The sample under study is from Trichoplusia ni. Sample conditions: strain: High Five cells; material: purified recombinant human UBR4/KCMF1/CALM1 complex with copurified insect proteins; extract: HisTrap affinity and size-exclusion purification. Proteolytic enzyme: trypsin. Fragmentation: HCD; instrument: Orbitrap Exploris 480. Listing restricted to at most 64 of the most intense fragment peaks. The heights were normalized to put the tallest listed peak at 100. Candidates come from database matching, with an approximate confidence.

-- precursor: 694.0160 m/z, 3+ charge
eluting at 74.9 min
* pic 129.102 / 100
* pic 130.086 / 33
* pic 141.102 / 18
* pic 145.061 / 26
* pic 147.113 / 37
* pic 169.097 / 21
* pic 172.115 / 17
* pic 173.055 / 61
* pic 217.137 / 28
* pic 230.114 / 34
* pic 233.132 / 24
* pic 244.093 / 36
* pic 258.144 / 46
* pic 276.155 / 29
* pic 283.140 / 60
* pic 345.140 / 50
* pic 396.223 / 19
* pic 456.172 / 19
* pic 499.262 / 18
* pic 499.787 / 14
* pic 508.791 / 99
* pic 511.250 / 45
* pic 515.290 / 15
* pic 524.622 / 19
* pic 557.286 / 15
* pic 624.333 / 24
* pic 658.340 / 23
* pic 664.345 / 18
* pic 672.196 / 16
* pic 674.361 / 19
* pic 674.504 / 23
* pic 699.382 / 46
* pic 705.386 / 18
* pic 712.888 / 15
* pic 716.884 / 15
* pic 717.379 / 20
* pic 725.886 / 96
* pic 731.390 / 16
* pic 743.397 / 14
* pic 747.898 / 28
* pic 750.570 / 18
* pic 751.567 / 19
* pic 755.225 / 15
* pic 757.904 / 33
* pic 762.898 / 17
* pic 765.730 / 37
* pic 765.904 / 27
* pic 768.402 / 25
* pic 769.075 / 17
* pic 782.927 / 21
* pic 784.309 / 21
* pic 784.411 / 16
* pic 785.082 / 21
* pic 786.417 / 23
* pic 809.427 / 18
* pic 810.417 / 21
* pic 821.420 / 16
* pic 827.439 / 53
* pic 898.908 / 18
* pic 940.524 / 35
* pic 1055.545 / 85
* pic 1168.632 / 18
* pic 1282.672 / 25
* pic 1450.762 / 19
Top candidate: (+43.01)-ETQDLPANIDIQTVNTHK (prob. 70%)
Precursor neutral mass: 2079.026 Da
What each peak is: 129.102 y1-H2O, 130.086 y1-NH3, 145.061 a1, 147.113 y1, 173.055 b1, 283.140 int PAN, 345.140 int TQD, 396.223 int LPAN, 499.262 y4, 511.250 int PANID, 624.333 int PANIDI, 699.382 y6, 716.884 y13-H2O++, 717.379 y13-NH3++, 725.886 y13++, 809.427 y7-H2O, 810.417 y7-NH3, 827.439 y7, 940.524 y8, 1055.545 y9, 1168.632 y10, 1282.672 y11, 1450.762 y13